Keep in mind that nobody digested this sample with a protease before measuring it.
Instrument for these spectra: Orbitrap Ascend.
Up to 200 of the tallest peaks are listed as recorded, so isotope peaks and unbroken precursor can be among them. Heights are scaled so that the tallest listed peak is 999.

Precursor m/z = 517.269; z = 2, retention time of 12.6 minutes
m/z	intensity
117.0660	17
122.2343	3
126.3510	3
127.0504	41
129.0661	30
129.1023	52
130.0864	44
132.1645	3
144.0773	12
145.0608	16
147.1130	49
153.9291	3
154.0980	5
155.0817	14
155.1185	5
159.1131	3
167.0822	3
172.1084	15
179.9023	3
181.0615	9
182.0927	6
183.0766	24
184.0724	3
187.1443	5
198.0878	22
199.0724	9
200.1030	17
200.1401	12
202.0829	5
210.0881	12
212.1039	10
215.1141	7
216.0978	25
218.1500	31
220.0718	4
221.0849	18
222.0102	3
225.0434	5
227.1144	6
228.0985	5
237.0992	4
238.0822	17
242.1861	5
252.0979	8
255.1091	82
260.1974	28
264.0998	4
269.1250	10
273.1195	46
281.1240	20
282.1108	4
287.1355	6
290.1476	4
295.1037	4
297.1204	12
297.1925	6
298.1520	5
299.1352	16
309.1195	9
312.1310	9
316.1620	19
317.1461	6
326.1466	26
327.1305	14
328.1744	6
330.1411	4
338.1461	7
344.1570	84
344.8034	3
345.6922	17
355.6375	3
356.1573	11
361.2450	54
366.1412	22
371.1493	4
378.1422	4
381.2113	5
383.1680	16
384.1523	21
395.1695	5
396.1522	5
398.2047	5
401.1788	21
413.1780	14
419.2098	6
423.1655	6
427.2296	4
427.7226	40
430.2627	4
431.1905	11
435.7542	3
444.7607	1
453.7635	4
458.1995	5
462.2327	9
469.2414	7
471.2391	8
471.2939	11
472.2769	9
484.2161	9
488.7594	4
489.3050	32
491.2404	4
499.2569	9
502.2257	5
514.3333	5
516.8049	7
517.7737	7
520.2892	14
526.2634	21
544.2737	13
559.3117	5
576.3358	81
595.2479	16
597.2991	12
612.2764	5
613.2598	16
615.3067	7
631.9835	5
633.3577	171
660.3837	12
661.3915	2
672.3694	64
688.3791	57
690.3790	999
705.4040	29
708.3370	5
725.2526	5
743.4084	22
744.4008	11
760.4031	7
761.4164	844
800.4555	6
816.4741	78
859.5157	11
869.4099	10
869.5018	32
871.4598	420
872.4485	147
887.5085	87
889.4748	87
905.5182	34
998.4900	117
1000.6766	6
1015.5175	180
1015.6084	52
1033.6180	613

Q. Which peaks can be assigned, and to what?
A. 147.1130: y1 +K, 260.1974: y2 +L, 361.2450: y3 +T, 489.3050: y4 +Q, 576.3358: y5 +S, 633.3577: y6 +G, 690.3790: y7 +G, 345.6922: y7 2+, 761.4164: y8 +A, 381.2113: y8 2+, 889.4748: y9 +Q, 488.7594: y10 2+ +S, 145.0608: b2 +GS, 273.1195: b3 +Q, 344.1570: b4 +A, 401.1788: b5 +G, 458.1995: b6 +G, 129.1023: y1-H2O, 130.0864: y1-NH3, 242.1861: y2-H2O, 471.2939: y4-H2O, 472.2769: y4-NH3, 559.3117: y5-NH3, 672.3694: y7-H2O, 743.4084: y8-H2O, 871.4598: y9-H2O, 872.4485: y9-NH3, 127.0504: b2-H2O, 255.1091: b3-H2O, 326.1466: b4-H2O, 327.1305: b4-NH3, 383.1680: b5-H2O, 384.1523: b5-NH3, 869.4099: b10-H2O, 117.0660: a2, 316.1620: a4, 129.0661: internal-AG, 172.1084: internal-QA-CO, 184.0724: internal-GGS-H2O, 198.0878: internal-SQ-H2O, 200.1030: internal-QA, 202.0829: internal-GGS, 216.0978: internal-SQ, 269.1250: internal-SQA-H2O, 287.1355: internal-SQA, 299.1352: internal-SQT-H2O, 317.1461: internal-SQT, 330.1411: internal-GGSQ

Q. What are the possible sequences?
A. GSQAGGSQTLK 99%